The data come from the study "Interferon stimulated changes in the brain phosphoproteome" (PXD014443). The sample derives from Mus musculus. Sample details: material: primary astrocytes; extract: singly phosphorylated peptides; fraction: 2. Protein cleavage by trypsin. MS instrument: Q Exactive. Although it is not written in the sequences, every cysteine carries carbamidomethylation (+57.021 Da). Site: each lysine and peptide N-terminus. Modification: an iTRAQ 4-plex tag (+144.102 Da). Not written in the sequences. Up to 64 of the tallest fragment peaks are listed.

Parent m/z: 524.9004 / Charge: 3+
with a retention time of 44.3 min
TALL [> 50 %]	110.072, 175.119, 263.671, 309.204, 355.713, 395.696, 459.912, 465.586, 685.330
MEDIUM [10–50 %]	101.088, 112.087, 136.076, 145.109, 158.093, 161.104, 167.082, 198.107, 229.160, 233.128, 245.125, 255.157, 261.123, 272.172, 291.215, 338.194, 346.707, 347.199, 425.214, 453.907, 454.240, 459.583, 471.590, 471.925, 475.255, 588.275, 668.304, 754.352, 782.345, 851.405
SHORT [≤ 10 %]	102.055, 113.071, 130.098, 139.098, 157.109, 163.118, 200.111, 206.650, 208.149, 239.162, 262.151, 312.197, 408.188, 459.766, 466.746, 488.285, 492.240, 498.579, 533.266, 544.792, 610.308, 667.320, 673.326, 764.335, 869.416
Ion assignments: 175.12 [y1 +R] | 262.15 [y2 +S] | 425.21 [y3 +Y] | 588.28 [y4 +Y] | 685.33 [y5 +P] | 229.16 [b2(2+) +RR] | 157.11 [y1-H2O] | 158.09 [y1-NH3] | 245.13 [y2-NH3] | 408.19 [y3-NH3] | 667.32 [y5-H2O] | 668.30 [y5-NH3] | 754.35 [y6-H3PO4] | 851.41 [y7-H3PO4] | 263.67 [b3-H3PO4(2+)] | 312.20 [b4-H3PO4(2+)] | 395.70 [b5-H3PO4(2+)] | 492.24 [prec-H3PO4(3+)] | 112.09 [imm(R-NH3)] | 136.08 [imm(Y)] | 145.11 [whole tag]
Rank 1: RRS[Phospho]PS[Phospho]PYYSR
Estimated confidence: 99%
PTMs: phosphorylation on S3 and phosphorylation on S5 | Chemical formula: C59[13C]3H99N20[15N]O23P2 | Calculated mass: 1571.6769 Da | Matched intensity: 40% | Backbone bonds with an ion: 6 of 9 | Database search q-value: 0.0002 | Measured neutral mass: 1571.679 Da